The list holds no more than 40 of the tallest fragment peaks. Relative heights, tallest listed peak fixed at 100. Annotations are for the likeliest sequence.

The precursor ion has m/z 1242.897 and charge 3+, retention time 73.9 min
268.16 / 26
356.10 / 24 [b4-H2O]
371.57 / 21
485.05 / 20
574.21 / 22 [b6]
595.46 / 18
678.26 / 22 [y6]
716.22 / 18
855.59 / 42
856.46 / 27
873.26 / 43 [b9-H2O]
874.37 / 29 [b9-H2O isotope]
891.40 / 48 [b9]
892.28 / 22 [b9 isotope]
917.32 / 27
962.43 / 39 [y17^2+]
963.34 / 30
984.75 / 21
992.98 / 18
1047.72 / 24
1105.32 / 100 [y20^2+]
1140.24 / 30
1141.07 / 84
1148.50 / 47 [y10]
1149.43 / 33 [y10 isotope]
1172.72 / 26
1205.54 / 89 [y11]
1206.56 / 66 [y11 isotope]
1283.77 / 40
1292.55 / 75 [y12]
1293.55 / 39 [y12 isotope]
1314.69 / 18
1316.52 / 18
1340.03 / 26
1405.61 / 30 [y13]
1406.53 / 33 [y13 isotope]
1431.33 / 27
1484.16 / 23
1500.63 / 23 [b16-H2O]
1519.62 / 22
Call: SQASEASETPMAASVAPSTPEEYLSGPEEDTSTLEK
Est. probability: 90%
Close rivals: n/a
Modified residues: none | Formula: C155H244N38O66S | Calculated mass: 3725.6626 Da | Cleavages seen: 9 of 35 | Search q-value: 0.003 | From protein: Melanoma-associated antigen H1 (Mageh1, Q9NWG9) | Residues: 25-60 | Measured neutral mass: 3725.669 Da | Order not shown by the fragments: S1-A6, S7-T9, P10-A16, P17-T19, P20-Y23, P27-D30, T31-K36

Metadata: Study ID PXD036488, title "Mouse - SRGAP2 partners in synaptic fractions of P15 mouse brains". Biological source: Mus musculus. The sample: strain: Swiss; material: brain synaptic membrane fraction; time: postnatal day 15; extract: co-immunoprecipitation, on-bead tryptic digest. Protease for the digest: trypsin. Instrument: Orbitrap Fusion (fragmentation by HCD). Expect fragment mass errors of up to 0.5 m/z.